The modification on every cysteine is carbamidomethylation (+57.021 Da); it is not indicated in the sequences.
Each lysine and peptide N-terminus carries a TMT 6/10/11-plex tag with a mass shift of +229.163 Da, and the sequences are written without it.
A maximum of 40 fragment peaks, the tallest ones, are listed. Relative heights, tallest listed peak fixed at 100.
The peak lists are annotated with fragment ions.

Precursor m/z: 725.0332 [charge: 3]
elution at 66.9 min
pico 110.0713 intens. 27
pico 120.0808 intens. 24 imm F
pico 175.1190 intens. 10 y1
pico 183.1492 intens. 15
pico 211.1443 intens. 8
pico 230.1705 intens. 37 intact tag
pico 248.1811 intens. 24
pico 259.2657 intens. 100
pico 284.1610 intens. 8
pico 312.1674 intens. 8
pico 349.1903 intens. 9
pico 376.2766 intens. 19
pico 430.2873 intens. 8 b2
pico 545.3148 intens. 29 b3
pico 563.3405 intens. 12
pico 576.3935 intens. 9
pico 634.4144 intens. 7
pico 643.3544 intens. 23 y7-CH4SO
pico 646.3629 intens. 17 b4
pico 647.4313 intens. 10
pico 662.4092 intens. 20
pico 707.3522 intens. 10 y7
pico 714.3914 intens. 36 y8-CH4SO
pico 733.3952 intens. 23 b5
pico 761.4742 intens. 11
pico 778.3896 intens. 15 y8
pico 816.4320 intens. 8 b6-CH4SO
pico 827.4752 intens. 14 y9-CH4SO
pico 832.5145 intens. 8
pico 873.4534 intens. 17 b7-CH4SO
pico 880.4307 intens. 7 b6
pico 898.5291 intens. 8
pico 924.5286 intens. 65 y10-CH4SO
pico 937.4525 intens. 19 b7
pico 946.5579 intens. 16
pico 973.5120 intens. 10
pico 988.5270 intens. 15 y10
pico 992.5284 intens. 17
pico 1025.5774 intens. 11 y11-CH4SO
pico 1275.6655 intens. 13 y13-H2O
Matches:
1. SIDTSM(+15.99)GFTPLAGVAM(+15.99)GTR, near certain
Modifications: oxidation on M6 and oxidation on M16
Molecular formula: C89[13C]4H154N23[15N]O31S2
Calculated mass: 2172.0758 Da
Error: +0.9 ppm
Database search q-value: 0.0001
Organism: Bacillus subtilis
Residues the ladder does not order: S1-I2, F8-T9, P10-L11, G13-T18

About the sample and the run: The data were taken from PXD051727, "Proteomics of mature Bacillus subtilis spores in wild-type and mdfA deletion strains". Biological source: Bacillus subtilis PY79. Spores lysed in 8 M urea, reduced with TCEP, alkylated with chloroacetamide, digested with LysC and trypsin, C18 desalted, TMT10plex labelled, high-pH reversed-phase fractionated into 8 fractions; nano-UPLC C18 with Orbitrap Fusion Lumos HCD data-dependent acquisition. Conditions of this sample: strain: PY79; material: mature spores; extract: high pH reversed-phase peptide fraction; fraction: 6. The digesting enzyme was trypsin.